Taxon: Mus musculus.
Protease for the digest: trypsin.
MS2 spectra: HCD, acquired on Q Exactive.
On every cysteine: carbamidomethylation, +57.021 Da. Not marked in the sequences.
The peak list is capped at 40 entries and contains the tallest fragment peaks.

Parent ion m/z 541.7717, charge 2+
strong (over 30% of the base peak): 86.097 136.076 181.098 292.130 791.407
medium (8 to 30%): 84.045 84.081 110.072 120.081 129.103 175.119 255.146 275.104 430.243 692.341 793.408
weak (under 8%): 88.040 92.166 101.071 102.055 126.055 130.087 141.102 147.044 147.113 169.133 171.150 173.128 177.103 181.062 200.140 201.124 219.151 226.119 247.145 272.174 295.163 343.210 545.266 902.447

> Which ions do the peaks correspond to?
136.076  imm Y
292.130  b2
791.407  y7
692.341  y6
430.243  y4
120.081  imm F
275.104  b2-NH3
175.119  y1
84.045  imm Q-NH3
255.146  y2-NH3
545.266  y5
101.071  imm Q
247.145  internal-VF
902.447  y8-NH3
272.174  y2
88.040  imm D
219.151  internal-VF-CO
343.210  y3

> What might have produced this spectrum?
YQVFDSAPR (secure)

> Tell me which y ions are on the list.
y1, y2, y3, y4, y5, y6 and y7.

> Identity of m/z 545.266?
m/z 545.266 is assigned as y5, that is, the last 5 residues (DSAPR), charge 1+.

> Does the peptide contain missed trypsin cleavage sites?
None present.